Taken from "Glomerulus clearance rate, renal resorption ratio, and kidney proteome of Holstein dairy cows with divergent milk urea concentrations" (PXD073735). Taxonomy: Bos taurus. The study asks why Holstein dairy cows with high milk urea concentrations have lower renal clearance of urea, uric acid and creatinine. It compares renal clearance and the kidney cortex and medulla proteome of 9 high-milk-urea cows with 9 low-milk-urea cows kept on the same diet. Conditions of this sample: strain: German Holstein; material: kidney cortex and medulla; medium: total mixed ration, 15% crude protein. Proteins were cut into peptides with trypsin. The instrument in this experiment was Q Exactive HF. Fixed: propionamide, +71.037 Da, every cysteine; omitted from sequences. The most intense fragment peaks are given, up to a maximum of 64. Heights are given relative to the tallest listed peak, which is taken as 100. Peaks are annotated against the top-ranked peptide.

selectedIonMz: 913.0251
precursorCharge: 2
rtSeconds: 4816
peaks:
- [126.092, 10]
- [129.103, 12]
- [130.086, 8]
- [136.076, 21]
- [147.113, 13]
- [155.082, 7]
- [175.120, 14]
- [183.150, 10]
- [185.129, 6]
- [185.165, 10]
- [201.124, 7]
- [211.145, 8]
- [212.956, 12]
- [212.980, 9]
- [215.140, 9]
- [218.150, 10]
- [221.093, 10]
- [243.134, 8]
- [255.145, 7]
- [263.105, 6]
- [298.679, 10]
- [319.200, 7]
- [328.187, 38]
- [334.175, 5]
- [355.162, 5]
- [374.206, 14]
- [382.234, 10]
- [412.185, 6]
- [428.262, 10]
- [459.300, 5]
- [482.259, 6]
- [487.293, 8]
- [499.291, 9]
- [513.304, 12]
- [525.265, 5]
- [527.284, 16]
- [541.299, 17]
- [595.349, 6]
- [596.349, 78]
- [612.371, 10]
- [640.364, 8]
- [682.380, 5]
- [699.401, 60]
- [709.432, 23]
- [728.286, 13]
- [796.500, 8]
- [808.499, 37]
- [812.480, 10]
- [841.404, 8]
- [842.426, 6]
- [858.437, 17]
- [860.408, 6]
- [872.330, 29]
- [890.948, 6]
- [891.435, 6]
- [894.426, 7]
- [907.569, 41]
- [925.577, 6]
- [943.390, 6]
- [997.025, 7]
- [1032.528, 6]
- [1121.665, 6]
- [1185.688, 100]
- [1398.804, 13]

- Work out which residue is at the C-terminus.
  Lysine [K].

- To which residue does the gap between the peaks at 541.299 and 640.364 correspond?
  The distance between the peaks is 99.065, which fits the residue mass of valine (V), 99.068.

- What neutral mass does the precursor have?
  From (m/z − 1.00728) × 2 we get 1824.036 Da.

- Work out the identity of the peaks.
  147.11 is y1 +K | 699.40 is y6 | 812.48 is y7 +L | 925.58 is y8 +L | 1185.69 is y10 +PY | 1398.80 is y13 +GGV | 185.13 is b2 +IA | 328.19 is b3 +E[+14.0157] | 541.30 is b6 +VGG | 640.36 is b7 +V | 129.10 is y1-18 | 130.09 is y1-17 | 682.38 is y6-17 | 907.57 is y8-18 | 513.30 is a6 | 612.37 is a7 | 374.21 is int. PYL | 487.29 is int. PYLL | 136.08 is imm. Y

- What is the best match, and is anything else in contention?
  IAE[+14.0157]VGGVPYLLPLVNEK
Assignment confidence: fairly high
Lower-ranked matches: none close

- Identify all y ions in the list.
  y1, y6, y7, y8, y10 and y13.

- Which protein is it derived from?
  Ester hydrolase C11orf54 homolog (Q2HJH3), residues 59 to 75 (other genes whose proteins hold it: 1).

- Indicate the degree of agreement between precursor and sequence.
  Taking 913.0271 as the calculated m/z, the error equals -2.2 ppm.

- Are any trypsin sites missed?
  None.